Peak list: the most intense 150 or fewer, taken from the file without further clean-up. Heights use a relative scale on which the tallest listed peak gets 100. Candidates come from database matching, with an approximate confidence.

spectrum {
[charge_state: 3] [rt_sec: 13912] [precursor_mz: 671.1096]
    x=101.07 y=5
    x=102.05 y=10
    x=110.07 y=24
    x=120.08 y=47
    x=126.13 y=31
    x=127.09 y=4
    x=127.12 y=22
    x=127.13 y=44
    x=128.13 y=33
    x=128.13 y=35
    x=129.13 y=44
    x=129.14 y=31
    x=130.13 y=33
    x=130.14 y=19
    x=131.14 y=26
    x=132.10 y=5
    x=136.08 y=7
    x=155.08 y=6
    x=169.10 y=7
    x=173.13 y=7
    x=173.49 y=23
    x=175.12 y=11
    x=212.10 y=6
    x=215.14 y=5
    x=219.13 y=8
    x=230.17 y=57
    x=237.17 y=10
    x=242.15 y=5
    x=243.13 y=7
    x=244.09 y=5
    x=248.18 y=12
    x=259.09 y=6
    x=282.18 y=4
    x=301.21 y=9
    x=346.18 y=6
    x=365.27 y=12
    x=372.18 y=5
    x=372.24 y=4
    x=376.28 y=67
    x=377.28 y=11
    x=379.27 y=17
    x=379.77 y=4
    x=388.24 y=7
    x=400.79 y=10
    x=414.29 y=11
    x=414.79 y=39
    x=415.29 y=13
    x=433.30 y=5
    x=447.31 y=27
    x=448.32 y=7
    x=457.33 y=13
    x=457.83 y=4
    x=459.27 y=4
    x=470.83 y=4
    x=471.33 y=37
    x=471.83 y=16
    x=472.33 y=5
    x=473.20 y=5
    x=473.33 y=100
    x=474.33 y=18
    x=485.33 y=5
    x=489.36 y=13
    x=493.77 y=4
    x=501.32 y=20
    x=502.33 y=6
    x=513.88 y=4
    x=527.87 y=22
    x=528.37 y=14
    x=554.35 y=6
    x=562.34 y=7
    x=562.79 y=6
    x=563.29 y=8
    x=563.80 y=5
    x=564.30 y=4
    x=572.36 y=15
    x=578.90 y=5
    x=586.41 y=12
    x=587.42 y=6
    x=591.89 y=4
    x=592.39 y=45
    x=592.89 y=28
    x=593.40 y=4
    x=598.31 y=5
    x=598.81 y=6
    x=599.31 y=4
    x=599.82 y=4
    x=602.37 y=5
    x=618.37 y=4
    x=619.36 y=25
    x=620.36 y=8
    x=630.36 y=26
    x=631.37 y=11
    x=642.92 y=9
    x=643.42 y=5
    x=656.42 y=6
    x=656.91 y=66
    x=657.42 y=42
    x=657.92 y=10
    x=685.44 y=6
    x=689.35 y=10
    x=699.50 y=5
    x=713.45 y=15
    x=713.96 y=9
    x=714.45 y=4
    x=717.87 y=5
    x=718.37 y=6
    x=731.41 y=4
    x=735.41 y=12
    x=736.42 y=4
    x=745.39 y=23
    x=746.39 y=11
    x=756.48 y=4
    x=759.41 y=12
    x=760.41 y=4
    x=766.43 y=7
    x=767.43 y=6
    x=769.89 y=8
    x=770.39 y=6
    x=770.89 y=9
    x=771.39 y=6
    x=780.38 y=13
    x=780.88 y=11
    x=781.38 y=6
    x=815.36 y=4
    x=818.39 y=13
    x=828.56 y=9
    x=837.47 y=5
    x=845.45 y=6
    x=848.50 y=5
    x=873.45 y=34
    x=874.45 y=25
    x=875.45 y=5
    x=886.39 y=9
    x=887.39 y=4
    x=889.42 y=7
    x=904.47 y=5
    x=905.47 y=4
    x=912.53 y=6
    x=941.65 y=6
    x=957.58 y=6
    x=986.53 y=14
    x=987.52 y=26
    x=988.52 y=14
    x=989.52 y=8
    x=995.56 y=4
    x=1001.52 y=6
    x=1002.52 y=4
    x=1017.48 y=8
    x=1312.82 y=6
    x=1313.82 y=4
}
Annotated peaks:
ion	m/z
y1 +K[TMT6plex]	376.28
y2 +P	473.33
y2(2+)	237.17
y3 +L	586.41
y4 +L	699.50
y6 +EE	957.58
b3(2+) +[TMT6plex]-K[TMT6plex]GL	379.27
b4 +A	828.56
b4(2+)	414.79
b5 +L	941.65
b5(2+)	471.33
b6(2+) +L	527.87
b7(2+) +E	592.39
b8 +E	1312.82
b8(2+)	656.91
b9(2+) +L	713.45
int. GLA	242.15
int. LEE	372.18
imm(E)	102.05
tag ion	230.17
tag reporter	126.13
tag reporter	127.12
tag reporter	127.13
tag reporter	128.13
tag reporter	128.13
tag reporter	129.13
tag reporter	129.14
tag reporter	130.13
tag reporter	130.14
tag reporter	131.14
y1 13C	377.28
b3(2+) 13C	379.77
b4(2+) 13C	415.29
b5(2+) 13C	471.83
y2 13C	474.33
b6(2+) 13C	528.37
b7(2+) 13C	592.89
b7(2+) 13C2	593.40
b8(2+) 13C	657.42
b8(2+) 13C2	657.92
b9(2+) 13C	713.96
b9(2+) 13C2	714.45
b8 13C	1313.82
ID: [TMT6plex]-K[TMT6plex]GLALLEELLPK[TMT6plex] 99%
PTMs: a TMT 6/10/11-plex tag on the N-terminus, a TMT 6/10/11-plex tag on K1 and a TMT 6/10/11-plex tag on K12; Calculated monoisotopic mass: 2010.3061 Da; Share of listed intensity explained: 52%; Precursor neutral mass: 2010.307 Da; Order taken from the database: K1-L3

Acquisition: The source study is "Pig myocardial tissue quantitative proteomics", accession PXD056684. The sample comes from Sus scrofa domesticus. Digested with trypsin. Fragmentation was carried out by HCD, with Orbitrap Fusion as the instrument.